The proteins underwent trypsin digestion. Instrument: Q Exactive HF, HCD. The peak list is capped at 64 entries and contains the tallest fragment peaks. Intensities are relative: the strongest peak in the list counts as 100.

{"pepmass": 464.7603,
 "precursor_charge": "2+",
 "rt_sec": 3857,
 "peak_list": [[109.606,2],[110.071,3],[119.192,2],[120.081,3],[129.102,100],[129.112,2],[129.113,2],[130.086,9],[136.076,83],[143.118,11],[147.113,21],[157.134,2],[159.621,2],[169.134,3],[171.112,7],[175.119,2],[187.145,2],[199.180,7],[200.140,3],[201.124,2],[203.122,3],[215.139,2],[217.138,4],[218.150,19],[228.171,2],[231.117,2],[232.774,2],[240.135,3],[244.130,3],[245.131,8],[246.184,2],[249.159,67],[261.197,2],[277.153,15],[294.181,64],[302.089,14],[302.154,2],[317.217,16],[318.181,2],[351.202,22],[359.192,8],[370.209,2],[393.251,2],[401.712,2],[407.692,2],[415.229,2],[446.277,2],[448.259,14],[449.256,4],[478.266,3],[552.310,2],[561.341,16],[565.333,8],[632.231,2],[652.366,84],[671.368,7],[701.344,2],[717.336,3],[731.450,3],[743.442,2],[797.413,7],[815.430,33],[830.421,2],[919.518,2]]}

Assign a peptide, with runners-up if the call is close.
LYSTIGFK
Confidence in the match: 99%
Alternatives: none

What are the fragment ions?
120.081 immonium F
129.102 y1-H2O
130.086 y1-NH3
136.076 immonium Y
143.118 internal IG-CO
147.113 y1
171.112 internal IG
187.145 internal TI-CO
215.139 internal TI
249.159 a2
277.153 b2
294.181 y2
318.181 internal IGF
351.202 y3
359.192 internal STIG
446.277 y4-H2O
565.333 y5
652.366 y6
797.413 y7-H2O
815.430 y7

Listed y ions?
y1, y2, y3, y5, y6 and y7.

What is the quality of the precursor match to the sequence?
The calculated m/z comes out at 464.7606, for an error of -0.6 ppm.